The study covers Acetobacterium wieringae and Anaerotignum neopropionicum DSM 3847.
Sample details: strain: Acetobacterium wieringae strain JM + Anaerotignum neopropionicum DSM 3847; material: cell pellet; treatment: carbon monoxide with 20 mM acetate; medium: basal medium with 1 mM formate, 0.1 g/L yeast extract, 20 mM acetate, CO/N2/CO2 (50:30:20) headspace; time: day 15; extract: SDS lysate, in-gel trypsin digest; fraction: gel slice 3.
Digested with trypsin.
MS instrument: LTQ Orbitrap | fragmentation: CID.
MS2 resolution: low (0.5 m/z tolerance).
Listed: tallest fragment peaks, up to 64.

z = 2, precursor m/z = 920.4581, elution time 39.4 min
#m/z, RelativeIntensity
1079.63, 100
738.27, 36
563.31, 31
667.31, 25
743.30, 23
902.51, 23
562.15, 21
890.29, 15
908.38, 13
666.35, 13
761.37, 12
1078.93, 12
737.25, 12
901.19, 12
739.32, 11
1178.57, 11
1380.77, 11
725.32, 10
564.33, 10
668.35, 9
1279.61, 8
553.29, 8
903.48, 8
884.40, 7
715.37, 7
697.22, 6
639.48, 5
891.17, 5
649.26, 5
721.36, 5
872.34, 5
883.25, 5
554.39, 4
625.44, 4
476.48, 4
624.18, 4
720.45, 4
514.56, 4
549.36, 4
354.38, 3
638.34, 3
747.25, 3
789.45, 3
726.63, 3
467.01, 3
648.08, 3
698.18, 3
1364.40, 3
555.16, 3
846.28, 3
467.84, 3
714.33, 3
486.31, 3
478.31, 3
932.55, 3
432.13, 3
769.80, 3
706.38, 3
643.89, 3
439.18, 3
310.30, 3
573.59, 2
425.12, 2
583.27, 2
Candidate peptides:
1. FAQITTVFPEDDTLSR, probability 0.99
Modifications: none
Molecular formula: C82H126N20O28
Explained intensity: 42%
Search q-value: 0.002
Cleavage: one end was not made by the enzyme
Residues the ladder does not order: F1-I4, P9-E10, D11-R16
Labelled peaks:
m/z 1079.63: y9+
m/z 738.27: y13-H2O++
m/z 743.30: b7-H2O+
m/z 890.29: b8-H2O+
m/z 908.38: b8+
m/z 761.37: b7+
m/z 1178.57: y10+
m/z 1380.77: y12+
m/z 1279.61: y11+
m/z 891.17: b8-H2O+ isotope
m/z 932.55: y8+
m/z 432.13: a4+
m/z 706.38: y6+